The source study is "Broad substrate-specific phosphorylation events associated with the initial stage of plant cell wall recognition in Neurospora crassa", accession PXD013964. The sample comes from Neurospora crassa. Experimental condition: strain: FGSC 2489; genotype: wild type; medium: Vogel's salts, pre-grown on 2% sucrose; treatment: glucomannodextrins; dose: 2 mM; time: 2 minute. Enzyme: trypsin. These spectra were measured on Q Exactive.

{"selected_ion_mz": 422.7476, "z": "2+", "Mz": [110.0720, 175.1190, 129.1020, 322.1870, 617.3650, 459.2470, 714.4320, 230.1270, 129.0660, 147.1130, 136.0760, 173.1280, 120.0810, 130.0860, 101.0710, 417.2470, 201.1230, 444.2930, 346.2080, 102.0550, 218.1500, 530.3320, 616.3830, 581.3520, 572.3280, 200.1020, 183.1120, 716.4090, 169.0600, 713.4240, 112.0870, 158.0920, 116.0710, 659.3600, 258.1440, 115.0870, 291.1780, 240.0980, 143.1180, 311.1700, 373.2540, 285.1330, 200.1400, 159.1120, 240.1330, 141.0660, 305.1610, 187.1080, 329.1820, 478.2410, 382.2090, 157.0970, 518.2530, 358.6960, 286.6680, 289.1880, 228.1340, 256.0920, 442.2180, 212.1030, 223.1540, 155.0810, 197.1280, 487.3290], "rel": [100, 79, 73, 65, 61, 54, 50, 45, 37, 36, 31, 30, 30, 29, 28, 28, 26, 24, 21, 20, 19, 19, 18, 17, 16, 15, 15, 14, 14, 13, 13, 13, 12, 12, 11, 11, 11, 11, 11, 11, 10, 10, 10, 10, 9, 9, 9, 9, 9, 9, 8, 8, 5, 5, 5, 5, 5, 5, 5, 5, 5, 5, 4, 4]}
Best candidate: GAVSLAGAAK
Chance of being right: 99%
Other possibilities: none close
Theoretical neutral mass: 843.4814 Da | Precursor mass error: -0.9 ppm | Matched intensity: 34% | Bond coverage: 8 of 9 | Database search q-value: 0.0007 | From protein: Nucleoporin Nup159/Nup146 N-terminal domain-containing protein (NCU08604, Q7SDF8) | Observed mass: 843.481 Da | Residues whose order the peaks leave open: G1-A2
Peak labels: y1 = 147.1130 | y2 = 218.1500 | y3 = 289.1880 | y4 = 346.2080 | y5 = 417.2470 | y6 = 530.3320 | y7 = 617.3650 | b2 = 129.0660 | b3 = 228.1340 | y1-H2O = 129.1020 | y1-NH3 = 130.0860 | y2-NH3 = 201.1230 | y4-NH3 = 329.1820 | a2 = 101.0710 | a3 = 200.1400 | internal AGA = 200.1020 | internal AVS-H2O = 240.1330 | internal AVS = 258.1440